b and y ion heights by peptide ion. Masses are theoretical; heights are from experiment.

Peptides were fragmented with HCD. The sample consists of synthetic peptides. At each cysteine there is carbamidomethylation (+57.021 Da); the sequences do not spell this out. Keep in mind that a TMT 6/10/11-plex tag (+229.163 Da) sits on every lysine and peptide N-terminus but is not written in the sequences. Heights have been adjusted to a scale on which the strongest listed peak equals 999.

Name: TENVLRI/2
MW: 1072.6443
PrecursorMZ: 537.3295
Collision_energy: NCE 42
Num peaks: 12
132.102 50 y1
288.203 110 y2
331.218 110 b1
401.287 40 y3
460.260 290 b2
471.782 160 b6(2+)
500.355 30 y4
574.303 999 b3
614.398 130 y5
673.372 709 b4
743.441 70 y6
786.456 230 b5

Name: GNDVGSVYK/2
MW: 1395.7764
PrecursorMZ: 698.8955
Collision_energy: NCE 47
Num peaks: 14
287.192 150 b1
376.276 280 y1
401.235 150 b2
516.262 999 b3
539.339 200 y2
615.330 110 b4
638.407 40 y3
672.351 130 b5
725.440 30 y4
759.383 180 b6
782.461 60 y5
858.452 30 b7
881.529 30 y6
1021.515 10 b8

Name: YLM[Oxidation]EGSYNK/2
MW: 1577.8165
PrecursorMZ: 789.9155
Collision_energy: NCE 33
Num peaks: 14
376.276 390 y1
393.234 999 b1
490.319 310 y2
506.318 729 b2
653.382 300 y3
740.414 160 y4
782.396 749 b4
797.435 639 y5
839.417 40 b5
926.478 300 y6
1073.513 120 y7
1089.512 40 b7
1186.598 130 y8
1203.555 80 b8